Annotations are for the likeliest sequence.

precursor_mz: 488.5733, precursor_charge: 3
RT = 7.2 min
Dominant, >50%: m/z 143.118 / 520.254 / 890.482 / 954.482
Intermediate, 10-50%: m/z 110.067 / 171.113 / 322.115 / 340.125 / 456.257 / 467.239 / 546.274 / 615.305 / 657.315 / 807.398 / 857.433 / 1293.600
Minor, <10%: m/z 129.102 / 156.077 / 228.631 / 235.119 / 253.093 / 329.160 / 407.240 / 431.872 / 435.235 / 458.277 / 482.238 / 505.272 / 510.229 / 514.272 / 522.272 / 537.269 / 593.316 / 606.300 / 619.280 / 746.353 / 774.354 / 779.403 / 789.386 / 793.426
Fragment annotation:
520.254: y4
657.315: y5
329.160: y5 2+
857.433: y7
954.482: y8
546.274: y9 2+
1293.600: y11
431.872: y11 3+
171.113: b2
510.229: b5
807.398: b8
456.257: y4-CH4SO
593.316: y5-CH4SO
793.426: y7-CH4SO
890.482: y8-CH4SO
514.272: y9-CH4SO 2+
537.269: y9-H2O 2+
789.386: b8-H2O
143.118: a2
482.238: a5
779.403: a8
467.239: parent-CH4SO 3+
235.119: int. HP
253.093: int. DH
322.115: int. SDH-H2O
340.125: int. SDH
435.235: int. HPSL
Candidate: AVSDHPSLHPM[Oxidation]TR - 99%
Elemental formula: C61H98N20O20S
Theoretical neutral mass: 1462.6987 Da
Mass error: -0.4 ppm
Cleavages seen: 6 of 12
Protein match: Transcription elongation factor Spt6 (SMACR_06525, A0A8S8ZCZ9)
Residues: 828-840
Organism: Sordaria macrospora
Precursor neutral mass: 1462.698 Da

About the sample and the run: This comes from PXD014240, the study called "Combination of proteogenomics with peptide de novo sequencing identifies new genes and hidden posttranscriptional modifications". Organism: Sordaria macrospora. The sample: strain: R19027 (wild type); genotype: wild type; genome: PRJNA391581; material: mycelium; time: 7 days; medium: BMM liquid medium; method: trypsin digestion, pH 8. Proteins were cut into peptides with trypsin.